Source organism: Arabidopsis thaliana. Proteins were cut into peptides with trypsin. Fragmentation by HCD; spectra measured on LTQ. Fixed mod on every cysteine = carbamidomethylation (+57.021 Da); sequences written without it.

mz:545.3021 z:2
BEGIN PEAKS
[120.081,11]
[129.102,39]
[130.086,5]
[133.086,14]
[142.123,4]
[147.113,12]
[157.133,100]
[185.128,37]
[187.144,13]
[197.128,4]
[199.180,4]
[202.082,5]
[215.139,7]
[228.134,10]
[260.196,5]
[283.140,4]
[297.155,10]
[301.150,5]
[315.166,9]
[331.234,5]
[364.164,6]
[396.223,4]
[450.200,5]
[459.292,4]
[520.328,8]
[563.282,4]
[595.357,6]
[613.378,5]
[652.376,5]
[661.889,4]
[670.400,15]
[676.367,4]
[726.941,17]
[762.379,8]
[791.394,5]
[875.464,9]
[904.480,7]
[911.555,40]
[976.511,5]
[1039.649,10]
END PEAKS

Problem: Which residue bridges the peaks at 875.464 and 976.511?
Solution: The gap comes to 101.047. The residue that fits is threonine (T), residue mass 101.048.

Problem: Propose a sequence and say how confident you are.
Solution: ITLGDLLGCK
Confidence: 0.95

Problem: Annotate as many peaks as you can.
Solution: y1-H2O at 129.102, a2 at 187.144, y1 at 147.113, y8 at 875.464, y7 at 762.379, b2 at 215.139, y3 at 364.164, y1-NH3 at 130.086, y9 at 976.511, b2-H2O at 197.128

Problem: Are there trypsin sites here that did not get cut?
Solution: None present.

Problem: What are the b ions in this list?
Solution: b2.

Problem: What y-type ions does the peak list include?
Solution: y1, y3, y7, y8 and y9.

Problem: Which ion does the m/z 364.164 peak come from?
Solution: The peak at m/z 364.164 is the ion y3, which here means the last 3 residues (GCK), charge 1+.